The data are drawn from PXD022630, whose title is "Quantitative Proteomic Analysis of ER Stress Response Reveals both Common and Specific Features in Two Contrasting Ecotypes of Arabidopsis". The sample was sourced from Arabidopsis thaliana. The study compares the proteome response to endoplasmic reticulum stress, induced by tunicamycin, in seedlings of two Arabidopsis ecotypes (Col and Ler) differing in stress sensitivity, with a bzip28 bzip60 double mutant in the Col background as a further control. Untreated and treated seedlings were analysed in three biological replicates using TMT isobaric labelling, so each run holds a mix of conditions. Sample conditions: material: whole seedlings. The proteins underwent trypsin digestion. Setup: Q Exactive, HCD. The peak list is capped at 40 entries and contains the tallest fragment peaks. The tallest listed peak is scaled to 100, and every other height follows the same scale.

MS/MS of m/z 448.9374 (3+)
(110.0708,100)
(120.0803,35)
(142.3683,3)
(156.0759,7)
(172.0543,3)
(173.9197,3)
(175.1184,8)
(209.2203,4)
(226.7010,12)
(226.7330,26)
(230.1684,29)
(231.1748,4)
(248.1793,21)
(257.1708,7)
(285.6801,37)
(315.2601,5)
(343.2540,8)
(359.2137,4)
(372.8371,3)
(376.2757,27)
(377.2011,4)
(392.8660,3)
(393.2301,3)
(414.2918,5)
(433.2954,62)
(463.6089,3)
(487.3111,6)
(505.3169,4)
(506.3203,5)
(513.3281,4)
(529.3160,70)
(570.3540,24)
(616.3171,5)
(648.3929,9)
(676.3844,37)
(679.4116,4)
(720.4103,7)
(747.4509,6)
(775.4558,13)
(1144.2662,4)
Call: [TMT6plex]-IADFVHGK[TMT6plex]
Match probability: 99%
Calculated monoisotopic mass: 1343.7967 Da
Matched intensity: 76%
Neutral mass: 1343.790 Da
Fragment matches: 110.0708 immonium H | 120.0803 immonium F | 230.1684 cleaved tag | 231.1748 cleaved tag isotope | 285.6801 y3^2+ | 315.2601 a1 | 343.2540 b1 | 376.2757 y1 | 414.2918 b2 | 433.2954 y2 | 529.3160 b3 | 570.3540 y3 | 648.3929 a4 | 676.3844 b4 | 747.4509 a5 | 775.4558 b5